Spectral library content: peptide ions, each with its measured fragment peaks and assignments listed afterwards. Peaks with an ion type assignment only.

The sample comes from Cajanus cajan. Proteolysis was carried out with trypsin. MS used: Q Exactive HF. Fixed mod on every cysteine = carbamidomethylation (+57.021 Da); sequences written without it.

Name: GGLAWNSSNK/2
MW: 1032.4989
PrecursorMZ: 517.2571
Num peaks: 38
130.0862 16 y1-NH3
143.1180 7 int. GL-CO
147.1129 20 y1
157.1335 9 int. LA-CO
159.0915 38 imm. W
171.1127 4 int. GL
174.0871 3 int. NS-CO
185.1285 3 int. LA
200.1394 9 a3
202.0817 16 int. NS
228.1343 82 b3
230.1295 13 int. AW-CO
243.1457 3 y2-H2O
244.1291 8 y2-NH3
258.1232 19 int. AW
261.1560 25 y2
271.1762 15 a4
273.1343 2 int. WN-CO
289.1152 2 int. NSS
299.1708 12 b4
301.1295 18 int. WN
348.1875 29 y3
370.1490 2 int. WNS-H2O
372.1656 8 int. AWN
388.1605 3 int. WNS
417.2077 5 y4-H2O
418.1932 3 y4-NH3
435.2195 40 y4
459.1982 3 int. AWNS
531.2517 4 y5-H2O
532.2360 19 y5-NH3
549.2630 66 y5
717.3300 4 y6-H2O
718.3155 14 y6-NH3
735.3420 100 y6
788.3682 3 y7-H2O
806.3793 84 y7
919.4648 3 y8
Confidence in the match: almost certain, 99%

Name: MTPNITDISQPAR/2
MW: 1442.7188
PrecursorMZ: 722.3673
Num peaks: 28
175.1189 10 y1
184.1082 8 int. PN-CO
200.1392 6 int. NI-CO
201.1237 3 int. IS
205.1005 8 a2
212.1029 71 int. PN
216.0976 2 int. SQ
228.1343 3 int. NI
233.0961 3 b2
313.1497 2 int. TPN
325.1869 18 int. PNI
326.1819 8 y3-NH3
343.2081 19 y3
426.2347 7 int. TPNI
471.2666 5 y4
541.2626 10 int. PNITD
558.2997 31 y5
597.3171 2 y11-H2O^2+
597.8093 2 y11-NH3^2+
606.3234 9 y11^2+
671.3834 40 y6
786.4103 40 y7
869.4432 2 y8-H2O
887.4579 100 y8
1000.5412 45 y9
1097.5605 3 y10-NH3
1114.5858 28 y10
1211.6385 40 y11
Confidence in the match: almost certain, 99%

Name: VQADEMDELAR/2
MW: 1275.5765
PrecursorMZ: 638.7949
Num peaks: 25
158.0924 2 y1-NH3
172.1082 2 int. QA-CO
175.1190 17 y1
200.1030 1 int. QA
200.1389 4 a2
211.1076 18 b2-NH3
217.0823 4 int. DE-CO
228.1343 28 b2
229.1289 1 y2-NH3
245.0772 7 int. DE
246.1557 5 y2
299.1704 2 b3
359.2396 7 y3
376.1155 4 int. DEM
470.2709 1 y4-H2O
488.2827 28 y4
580.2540 15 y10-H2O^2+
603.3096 13 y5
734.3502 25 y6
845.3801 5 y7-H2O
863.3925 33 y7
978.4193 35 y8
1049.4553 100 y9
1160.4895 17 y10-NH3
1177.5146 2 y10
Confidence in the match: almost certain, 99%

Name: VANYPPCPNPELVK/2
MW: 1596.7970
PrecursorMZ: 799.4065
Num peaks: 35
130.0862 5 y1-NH3
136.0757 8 imm. Y
143.1179 7 a2
147.1127 6 y1
171.1129 15 b2
184.1069 1 int. PN-CO
186.0875 6 int. AN
212.1024 2 int. PN
230.0949 1 int. PC-CO
243.1333 1 int. EL
246.1814 5 y2
258.0907 4 int. PC
285.1557 47 b3
340.1861 5 int. PEL
342.2019 6 int. ELV
349.1496 4 int. ANY
355.1433 6 int. PPC
359.2641 2 y3
420.2241 13 a4
438.1980 5 int. PNPE
439.2559 2 int. PELV
448.2192 5 b4
469.1856 4 int. PCPN
527.2730 6 y9^2+
545.2716 2 b5
551.2807 5 int. PNPEL
566.2394 16 int. PPCPN
575.8002 44 y10^2+
585.3605 14 y5
650.3521 2 int. PNPELV
796.4574 26 y7
956.4857 8 y8
1053.5397 37 y9
1132.5802 2 y10-H2O
1150.5923 100 y10
Confidence in the match: almost certain, 99%

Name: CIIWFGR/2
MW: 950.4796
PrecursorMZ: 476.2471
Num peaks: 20
133.0432 12 a1
158.0924 8 y1-NH3
159.0919 5 imm. W
175.1189 12 y1
205.0969 1 int. FG
215.1140 6 y2-NH3
232.1406 6 y2
246.1271 100 a2
272.1756 5 int. IW-CO
274.1215 19 b2
300.1699 12 int. IW
306.1597 5 int. WF-CO
334.1544 2 int. WF
362.1814 13 y3-NH3
379.2087 17 y3
548.2607 5 y4-NH3
565.2878 46 y4
661.3456 2 y5-NH3
678.3721 79 y5
791.4579 6 y6
Confidence in the match: almost certain, 99%

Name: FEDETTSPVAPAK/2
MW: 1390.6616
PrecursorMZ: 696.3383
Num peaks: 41
130.0864 6 y1-NH3
141.1022 6 int. AP-CO
147.1127 16 y1
169.0970 8 int. AP
169.1338 6 int. PV-CO
185.0921 3 int. SP
197.1282 5 int. PV
200.1392 2 y2-H2O
217.0821 6 int. ED-CO
218.1499 11 y2
227.0664 5 int. ED-H2O
240.1352 2 int. APA
245.0765 17 int. ED
249.1232 79 a2
268.1649 9 int. PVA
277.1181 32 b2
284.1597 2 int. SPV
297.1921 7 y3-H2O
315.2025 100 y3
328.1137 5 int. DET-H2O
346.1243 5 int. DET
355.1979 5 int. SPVA
356.1085 2 int. EDE-H2O
368.2288 2 y4-H2O
374.1172 2 int. EDE
386.2396 42 y4
392.1446 24 b3
436.2561 2 int. PVAPA
493.1933 2 a4
521.1880 2 b4
582.3607 47 y6
651.3821 2 y7-H2O
669.3925 26 y7
770.4400 37 y8
871.4875 33 y9
982.5256 5 y10-H2O
1000.5329 12 y10
1097.5498 3 y11-H2O
1115.5558 39 y11
1226.5922 3 y12-H2O
1244.6055 6 y12
Confidence in the match: almost certain, 99%